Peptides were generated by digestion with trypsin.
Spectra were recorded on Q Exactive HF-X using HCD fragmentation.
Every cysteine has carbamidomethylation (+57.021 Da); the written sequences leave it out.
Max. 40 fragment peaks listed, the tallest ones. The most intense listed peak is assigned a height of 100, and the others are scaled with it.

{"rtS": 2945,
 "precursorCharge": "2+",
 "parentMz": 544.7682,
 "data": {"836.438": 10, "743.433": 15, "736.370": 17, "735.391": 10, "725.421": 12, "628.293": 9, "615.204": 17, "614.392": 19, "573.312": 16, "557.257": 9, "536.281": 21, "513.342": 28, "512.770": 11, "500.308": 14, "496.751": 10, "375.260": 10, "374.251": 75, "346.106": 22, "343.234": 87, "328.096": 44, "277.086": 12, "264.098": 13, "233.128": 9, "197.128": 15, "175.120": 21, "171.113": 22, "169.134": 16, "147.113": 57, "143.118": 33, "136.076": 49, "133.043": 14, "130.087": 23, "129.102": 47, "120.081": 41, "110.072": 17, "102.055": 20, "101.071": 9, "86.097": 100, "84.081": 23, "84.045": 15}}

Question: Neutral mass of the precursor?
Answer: Taking the proton mass 1.00728 off the m/z and then multiplying by 2 gives 1087.522 Da.

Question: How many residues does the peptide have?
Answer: Number of residues: 10.

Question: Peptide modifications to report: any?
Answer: Yes, the peptide is modified: cyclisation to pyroglutamate on the N-terminus and oxidation on M3.

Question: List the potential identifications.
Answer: [Gln->pyro-Glu]-QSM[Oxidation]ETGLPVK
Confidence: near certain, 99%

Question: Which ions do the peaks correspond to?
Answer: 84.045 a1; 84.081 K-17 immonium; 86.097 L/I immonium; 101.071 Q immonium; 102.055 E immonium; 129.102 y1-18; 130.087 y1-17; 147.113 y1; 169.134 int. PV-28; 197.128 int. PV; 277.086 int. M[Oxidation]E; 328.096 b3-18; 343.234 y3; 346.106 b3; 512.770 p-64^2+; 513.342 y5; 614.392 y6; 615.204 b6-18; 725.421 y7-18; 743.433 y7
Looks chimeric with: VAAAEDAVATSTTALDK, charge 3, m/z 545.28; its peaks: 171.113 b2; 557.257 b6; 628.293 b7; 735.391 y7; 836.438 y8